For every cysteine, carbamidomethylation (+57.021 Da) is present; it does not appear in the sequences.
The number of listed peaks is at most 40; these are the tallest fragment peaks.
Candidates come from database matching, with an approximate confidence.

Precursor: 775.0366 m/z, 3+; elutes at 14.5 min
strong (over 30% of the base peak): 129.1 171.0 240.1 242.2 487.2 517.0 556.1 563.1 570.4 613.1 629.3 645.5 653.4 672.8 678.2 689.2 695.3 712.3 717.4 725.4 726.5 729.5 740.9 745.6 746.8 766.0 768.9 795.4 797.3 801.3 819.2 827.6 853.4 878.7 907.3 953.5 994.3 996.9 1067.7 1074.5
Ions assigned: 795.4 -> y(8), 689.2 -> y(13)^2, 853.4 -> y(17)^2, 953.5 -> y(19)^2 +SL, 996.9 -> y(20)^2 +S
Potential peptides:
1. STAASSLSAIGGMEKHNSSGTSSR (confidence 0.90)
Elemental formula: C91H155N31O38S
Precursor error: +0.4 ppm
Explained intensity: 17%
Cleavages seen: 5 of 23
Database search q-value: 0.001
Source protein: Integrator complex subunit 12 (IntS12, Q9VBB3)
Residues: 275-298
Neutral mass: 2322.088 Da

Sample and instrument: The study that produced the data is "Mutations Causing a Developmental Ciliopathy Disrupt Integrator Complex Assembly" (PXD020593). Organisms in this study: Drosophila melanogaster and Homo sapiens. The study identifies INTS13 germline variants in families with an oral-facial-digital ciliopathy and tests how they affect Integrator complex assembly. These runs are affinity pull-downs from nuclear extracts of S2 cells expressing tagged wild-type INTS13, the two patient-derived INTS13 variants, or INTS15, compared with control pull-downs, to identify co-purifying Integrator subunits. Conditions of this sample: strain: S2. Digestion enzyme: trypsin. Tandem mass spectra were obtained on Orbitrap Fusion. Fragment tolerance: 0.5 m/z.